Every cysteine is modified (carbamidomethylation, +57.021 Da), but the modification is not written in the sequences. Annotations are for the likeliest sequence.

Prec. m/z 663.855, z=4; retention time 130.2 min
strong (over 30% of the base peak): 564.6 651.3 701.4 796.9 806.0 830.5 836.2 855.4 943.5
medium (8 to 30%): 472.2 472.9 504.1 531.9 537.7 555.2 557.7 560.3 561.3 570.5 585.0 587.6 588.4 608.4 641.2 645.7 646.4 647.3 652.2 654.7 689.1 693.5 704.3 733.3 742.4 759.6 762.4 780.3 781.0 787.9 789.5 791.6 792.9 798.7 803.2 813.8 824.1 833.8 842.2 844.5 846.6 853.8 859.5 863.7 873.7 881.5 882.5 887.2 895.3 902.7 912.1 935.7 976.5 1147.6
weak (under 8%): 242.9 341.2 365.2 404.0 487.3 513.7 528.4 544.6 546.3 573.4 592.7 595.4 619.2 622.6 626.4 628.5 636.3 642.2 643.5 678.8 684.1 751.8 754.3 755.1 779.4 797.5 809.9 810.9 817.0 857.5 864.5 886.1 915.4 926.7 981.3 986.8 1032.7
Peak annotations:
| m/z | ion |
|---|---|
| 855.4 | b15++ |
| 943.5 | y8 |
| 830.5 | y7 |
| 806.0 | b14++ |
| 836.2 | b22+++ |
| 796.9 | b14-H2O++ |
| 701.4 | y6 |
| 651.3 | b17+++ |
| 976.5 | b17++ |
| 762.4 | b13++ |
| 912.1 | b16++ |
| 824.1 | y14++ |
| 588.4 | y5 |
| 1147.6 | b20++ |
| 560.3 | b10++ |
| 504.1 | b9++ |
| 859.5 | y15++ |
| 341.2 | y3-H2O |
Hits:
1) ANHEQIIEAIKEM[Oxidation]SVLELNDLVK - 0.99
Mods: oxidation on M13; Formula: C115H194N30O39S; Monoisotopic mass: 2651.3840 Da; Intensity explained: 43%; Cleavages seen: 11 of 22; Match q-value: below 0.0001; Species: Staphylococcus aureus; Precursor neutral mass: 2651.391 Da; Residues whose order the peaks leave open: A1-E8, K11-M13, N19-D20, L21-V22

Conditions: The sample derives from Staphylococcus aureus subsp. aureus str. Newman. Proteins were cut into peptides with trypsin. Fragmentation was done with CID. MS2 resolution: low (0.5 m/z tolerance).